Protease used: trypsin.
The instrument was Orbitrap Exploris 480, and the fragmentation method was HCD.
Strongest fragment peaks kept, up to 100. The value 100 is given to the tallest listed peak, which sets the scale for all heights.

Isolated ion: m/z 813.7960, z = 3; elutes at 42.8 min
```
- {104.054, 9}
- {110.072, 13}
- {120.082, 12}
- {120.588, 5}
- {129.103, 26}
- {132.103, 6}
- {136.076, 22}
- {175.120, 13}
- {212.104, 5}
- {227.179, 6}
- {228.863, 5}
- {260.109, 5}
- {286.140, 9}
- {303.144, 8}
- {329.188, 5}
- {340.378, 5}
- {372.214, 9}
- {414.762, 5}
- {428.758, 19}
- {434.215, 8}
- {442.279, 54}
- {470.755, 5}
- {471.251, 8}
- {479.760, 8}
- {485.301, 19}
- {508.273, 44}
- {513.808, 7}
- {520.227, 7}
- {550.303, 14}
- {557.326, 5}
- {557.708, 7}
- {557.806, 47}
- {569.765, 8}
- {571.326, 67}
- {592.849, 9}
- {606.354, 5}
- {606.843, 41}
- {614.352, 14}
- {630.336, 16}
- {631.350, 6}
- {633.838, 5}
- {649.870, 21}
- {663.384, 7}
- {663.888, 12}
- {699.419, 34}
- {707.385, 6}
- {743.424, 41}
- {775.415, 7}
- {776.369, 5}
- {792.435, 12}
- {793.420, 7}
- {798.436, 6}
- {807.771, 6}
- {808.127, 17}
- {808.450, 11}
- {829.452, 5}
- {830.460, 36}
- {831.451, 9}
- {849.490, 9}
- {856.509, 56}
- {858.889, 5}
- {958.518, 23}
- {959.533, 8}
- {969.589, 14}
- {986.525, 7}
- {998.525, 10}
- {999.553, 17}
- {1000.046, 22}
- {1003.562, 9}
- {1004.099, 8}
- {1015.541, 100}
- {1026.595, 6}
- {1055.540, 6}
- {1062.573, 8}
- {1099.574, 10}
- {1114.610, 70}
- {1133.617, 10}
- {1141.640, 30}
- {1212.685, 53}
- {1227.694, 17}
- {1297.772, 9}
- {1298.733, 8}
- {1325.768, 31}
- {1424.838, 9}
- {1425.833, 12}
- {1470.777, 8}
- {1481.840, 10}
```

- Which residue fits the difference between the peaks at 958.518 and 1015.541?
  Gap 57.023: glycine (G), residue mass 57.021.

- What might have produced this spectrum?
  YRNPVLILGDAIVGQMKEPVAR
ID confidence: 0.99

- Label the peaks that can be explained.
  1015.541 (y9); 1114.610 (y10); 571.326 (y5); 856.509 (b7); 442.279 (y4); 1212.685 (b11); 557.806 (y10^2); 508.273 (y9^2); 743.424 (b6); 606.843 (b11^2); 830.460 (y7); 699.419 (y6); 1325.768 (b12); 1141.640 (b10); 958.518 (y8); 136.076 (Imm-Y); 649.870 (y12^2); 485.301 (b8^2); 428.758 (b7^2); 808.127 (parent-NH3^3); 1227.694 (y11); 999.553 (b18^2); 630.336 (b5); 614.352 (y11^2); 969.589 (b8); 175.120 (y1); 792.435 (y15^2); 1425.833 (b13+i); 1481.840 (b14); 998.525 (y9-NH3); 1424.838 (b13); 1297.772 (a12); 372.214 (b6^2); 286.140 (internal LGD); 104.054 (Imm-M); 303.144 (b2-NH3); 479.760 (y8^2); 1470.777 (y14); 434.215 (b3); 471.251 (y8-NH3^2); 1298.733 (y12); 513.808 (b9^2); 663.384 (b12^2); 707.385 (y13^2); 470.755 (y8-H2O^2); 212.104 (internal NP); 260.109 (internal QM)

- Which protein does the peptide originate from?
  3-methyl-2-oxobutanoate dehydrogenase subunit beta (C3Y92_16765, A0A4P6HNH4, Solidesulfovibrio carbinolicus), residues 162 to 183.

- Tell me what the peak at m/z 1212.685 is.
  m/z 1212.685 is b11: the first 11 residues (YRNPVLILGDA), charge 1+.

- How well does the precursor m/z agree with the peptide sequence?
  Calculated m/z 813.7895 implies an error of +7.9 ppm.